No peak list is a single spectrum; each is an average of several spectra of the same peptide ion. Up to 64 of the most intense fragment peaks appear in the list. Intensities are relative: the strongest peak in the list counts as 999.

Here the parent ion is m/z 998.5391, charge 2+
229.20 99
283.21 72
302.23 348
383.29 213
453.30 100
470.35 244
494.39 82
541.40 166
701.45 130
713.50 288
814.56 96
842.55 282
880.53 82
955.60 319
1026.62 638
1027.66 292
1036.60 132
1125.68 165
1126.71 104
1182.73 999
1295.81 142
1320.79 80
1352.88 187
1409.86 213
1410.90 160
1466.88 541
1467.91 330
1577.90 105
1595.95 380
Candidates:
  STLVEGGGIGVAIETAASHVK, probability 0.99
Mods: none
Molecular formula: C86H146N24O30
Calculated mass: 1995.0637 Da
Backbone bonds with an ion: 14 of 20
Order not shown by the fragments: S1-L3, T15-A16, S18-K21
Interpreted peaks: {"y2-NH3": 229.20, "b3": 302.23, "y3 or b4-H2O": 383.29, "y4-NH3": 453.30, "y4": 470.35, "y5": 541.40, "b8": 701.45, "y7": 713.50, "b9": 814.56, "y8": 842.55, "y9": 955.60, "y10": 1026.62, "y10+i": 1027.66, "y11": 1125.68, "y11+i": 1126.71, "y12": 1182.73, "y13": 1295.81, "y14": 1352.88, "y15": 1409.86, "y15+i": 1410.90, "y16": 1466.88, "y16+i": 1467.91, "y17-H2O": 1577.90, "y17": 1595.95}

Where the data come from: This one is from Zea mays. Fragmentation | HCD. Fragment m/z values are accurate only to about 0.5.